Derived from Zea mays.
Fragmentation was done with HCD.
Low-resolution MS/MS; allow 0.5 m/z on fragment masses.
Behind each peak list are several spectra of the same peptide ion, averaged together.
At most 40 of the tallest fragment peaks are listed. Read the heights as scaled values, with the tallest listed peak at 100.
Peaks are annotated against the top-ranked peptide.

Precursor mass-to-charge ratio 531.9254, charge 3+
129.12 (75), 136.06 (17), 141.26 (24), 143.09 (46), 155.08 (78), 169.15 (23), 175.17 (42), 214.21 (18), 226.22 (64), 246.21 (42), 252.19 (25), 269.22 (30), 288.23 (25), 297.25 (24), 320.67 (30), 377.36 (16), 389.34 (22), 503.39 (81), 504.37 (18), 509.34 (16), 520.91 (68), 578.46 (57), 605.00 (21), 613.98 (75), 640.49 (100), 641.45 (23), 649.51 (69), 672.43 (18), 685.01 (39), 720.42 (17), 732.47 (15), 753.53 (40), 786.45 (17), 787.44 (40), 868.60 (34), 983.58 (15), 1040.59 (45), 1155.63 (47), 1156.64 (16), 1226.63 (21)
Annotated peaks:
- 175.17: y1 +R
- 288.23: y2 +L
- 389.34: y3 +T
- 503.39: y4 +N
- 252.19: y4²⁺
- 640.49: y5 +H
- 320.67: y5²⁺
- 753.53: y6 +L
- 377.36: y6²⁺
- 868.60: y7 +D
- 983.58: y8 +D
- 1040.59: y9 +G
- 520.91: y9²⁺
- 1155.63: y10 +D
- 578.46: y10²⁺
- 1226.63: y11 +A
- 613.98: y11²⁺
- 649.51: y12²⁺ +A
- 685.01: y13²⁺ +A
- 720.42: y14²⁺ +A
- 155.08: b2 +GP
- 226.22: b3 +A
- 297.25: b4 +A
- 605.00: y11-H2O²⁺
- 504.37: y4 M+1
- 641.45: y5 M+1
- 1156.64: y10 M+1
Peptide: GPAAAADGDDLHNTLR
Est. probability: 99%
Modifications: none | Formula: C65H104N22O25 | Intensity explained: 74% | Backbone bonds with an ion: 14 of 15